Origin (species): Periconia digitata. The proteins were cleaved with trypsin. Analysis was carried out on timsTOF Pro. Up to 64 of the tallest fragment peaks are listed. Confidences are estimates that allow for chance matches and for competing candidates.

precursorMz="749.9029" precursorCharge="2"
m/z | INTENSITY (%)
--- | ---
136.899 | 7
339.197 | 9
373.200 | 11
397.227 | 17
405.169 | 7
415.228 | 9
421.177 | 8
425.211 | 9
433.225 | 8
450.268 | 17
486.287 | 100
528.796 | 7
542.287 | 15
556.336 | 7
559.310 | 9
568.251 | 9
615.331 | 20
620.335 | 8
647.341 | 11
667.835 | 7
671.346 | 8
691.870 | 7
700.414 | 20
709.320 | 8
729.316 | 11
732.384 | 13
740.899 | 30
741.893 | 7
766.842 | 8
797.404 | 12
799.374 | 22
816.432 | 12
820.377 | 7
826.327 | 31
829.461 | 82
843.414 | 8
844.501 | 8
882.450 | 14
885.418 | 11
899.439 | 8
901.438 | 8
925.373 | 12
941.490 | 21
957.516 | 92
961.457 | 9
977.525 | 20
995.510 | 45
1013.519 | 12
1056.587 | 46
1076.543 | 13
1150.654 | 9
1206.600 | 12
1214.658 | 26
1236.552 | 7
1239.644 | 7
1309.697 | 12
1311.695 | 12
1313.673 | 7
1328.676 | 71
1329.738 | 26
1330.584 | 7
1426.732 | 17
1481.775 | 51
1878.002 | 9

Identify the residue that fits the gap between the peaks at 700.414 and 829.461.
The residue mass of glutamate (E) is 129.043, which matches the gap of 129.047.

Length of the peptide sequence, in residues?
Length: 14 residues.

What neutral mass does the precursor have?
1497.791 Da; that is (m/z − 1.00728) times 2.

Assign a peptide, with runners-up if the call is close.
AVNGTVQETIPELK
Match probability: 0.99
Lower-ranked matches: nothing close

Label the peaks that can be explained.
415.228: y7++; 425.211: b5-H2O; 486.287: y4; 528.796: y9++; 542.287: b6; 700.414: y6; 740.899: p-H2O++; 829.461: y7; 957.516: y8; 995.510: b10-H2O; 1013.519: b10; 1056.587: y9; 1214.658: y11; 1328.676: y12

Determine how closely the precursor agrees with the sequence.
The calculated m/z is 749.9092, so the error is -8.4 ppm.

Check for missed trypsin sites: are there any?
No missed cleavages.

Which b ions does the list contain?
b6 and b10.

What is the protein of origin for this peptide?
FCH domain-containing protein (PDIGIT_LOCUS7632, A0A9W4UGQ2), residues 378 to 391.